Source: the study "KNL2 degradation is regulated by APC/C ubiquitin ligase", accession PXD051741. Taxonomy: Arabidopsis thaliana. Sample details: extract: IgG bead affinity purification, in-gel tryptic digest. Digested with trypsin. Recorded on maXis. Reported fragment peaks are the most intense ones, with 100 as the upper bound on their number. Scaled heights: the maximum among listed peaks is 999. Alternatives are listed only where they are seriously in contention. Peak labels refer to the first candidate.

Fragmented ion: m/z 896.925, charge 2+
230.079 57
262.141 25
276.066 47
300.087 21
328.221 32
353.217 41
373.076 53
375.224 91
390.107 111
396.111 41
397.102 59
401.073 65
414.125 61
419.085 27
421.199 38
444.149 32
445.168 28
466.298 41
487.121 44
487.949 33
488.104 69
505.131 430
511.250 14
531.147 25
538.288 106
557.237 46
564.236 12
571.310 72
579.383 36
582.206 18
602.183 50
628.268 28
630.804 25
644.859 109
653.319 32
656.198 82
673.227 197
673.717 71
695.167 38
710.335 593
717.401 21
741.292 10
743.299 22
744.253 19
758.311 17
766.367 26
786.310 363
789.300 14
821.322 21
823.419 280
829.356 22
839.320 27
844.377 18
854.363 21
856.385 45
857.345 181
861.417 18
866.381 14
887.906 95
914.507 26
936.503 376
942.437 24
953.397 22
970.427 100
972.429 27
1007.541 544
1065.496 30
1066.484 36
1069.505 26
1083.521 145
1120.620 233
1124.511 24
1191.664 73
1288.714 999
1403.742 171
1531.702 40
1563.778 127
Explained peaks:
y2	262.141
y3	375.224
y4	538.288
y5	653.319
y6	710.335
y7	823.419
y8	936.503
y9	1007.541
y10	1120.620
y11	1191.664
y12	1288.714
y12++	644.859
y13	1403.742
y14	1563.778
b2	230.079
b3	390.107
b4	505.131
b5	602.183
b6	673.227
b7	786.310
b8	857.345
b9	970.427
b10	1083.521
b14	1531.702
b3-NH3	373.076
b4-H2O	487.121
b4-NH3	488.104
b6-NH3	656.198
b9-NH3	953.397
b10-H2O	1065.496
b10-NH3	1066.484
a7	758.311
a8	829.356
a9	942.437
prec-H2O++	887.906
internal DC(+57.02)	276.066
internal PALA	353.217
internal PALALL	579.383
Best candidate: NDC(+57.02)DPALALLGDYIDK
Reliability: high, 99%
Formula: C77H121N19O28S | Monoisotopic mass: 1791.8349 Da | Explained intensity: 83% | Bonds covered: 13 of 15 | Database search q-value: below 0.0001 | Protein: 26S proteasome non-ATPase regulatory subunit 2 homolog A (RPN1A, Q9SIV2) | Location: 462-477 | Protein's organism: Arabidopsis thaliana | Measured neutral mass: 1791.835 Da